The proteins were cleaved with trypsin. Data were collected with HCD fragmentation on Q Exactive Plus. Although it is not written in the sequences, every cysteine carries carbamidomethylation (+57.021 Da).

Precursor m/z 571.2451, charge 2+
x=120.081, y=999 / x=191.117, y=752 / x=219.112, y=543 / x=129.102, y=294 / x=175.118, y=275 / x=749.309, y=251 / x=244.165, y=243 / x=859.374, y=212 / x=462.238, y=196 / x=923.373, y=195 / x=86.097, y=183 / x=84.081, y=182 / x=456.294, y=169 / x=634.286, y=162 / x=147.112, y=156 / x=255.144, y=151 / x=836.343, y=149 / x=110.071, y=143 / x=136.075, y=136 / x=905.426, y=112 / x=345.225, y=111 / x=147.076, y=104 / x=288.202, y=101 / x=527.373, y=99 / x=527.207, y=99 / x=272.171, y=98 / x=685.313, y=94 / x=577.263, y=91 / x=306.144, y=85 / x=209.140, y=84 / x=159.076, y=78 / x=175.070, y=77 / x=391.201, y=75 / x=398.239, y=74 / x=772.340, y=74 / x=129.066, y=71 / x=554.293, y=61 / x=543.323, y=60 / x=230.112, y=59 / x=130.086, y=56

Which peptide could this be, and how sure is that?
FASSN(+0.98)GDAM(+15.99)PK
ID confidence: 0.99
Other possibilities: none found

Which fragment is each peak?
84.081: K-NH3 immonium; 120.081: F immonium; 129.102: y1-H2O; 130.086: y1-NH3; 147.076: internal-SS-CO; 147.112: y1; 159.076: internal-AS; 175.070: internal-SS; 191.117: a2; 219.112: b2; 244.165: y2; 306.144: b3; 391.201: y3; 398.239: y4-CH4SO; 462.238: y4; 577.263: y5; 634.286: y6; 685.313: y7-CH4SO; 749.309: y7; 772.340: y8-CH4SO; 836.343: y8; 859.374: y9-CH4SO; 923.373: y9

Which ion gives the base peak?
m/z 120.081 is F immonium: the immonium ion of phenylalanine.

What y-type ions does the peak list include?
y1, y2, y3, y4, y5, y6, y7, y8 and y9.

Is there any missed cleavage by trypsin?
Zero.

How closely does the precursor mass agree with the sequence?
With a calculated m/z of 571.2451, the error comes to -0.1 ppm.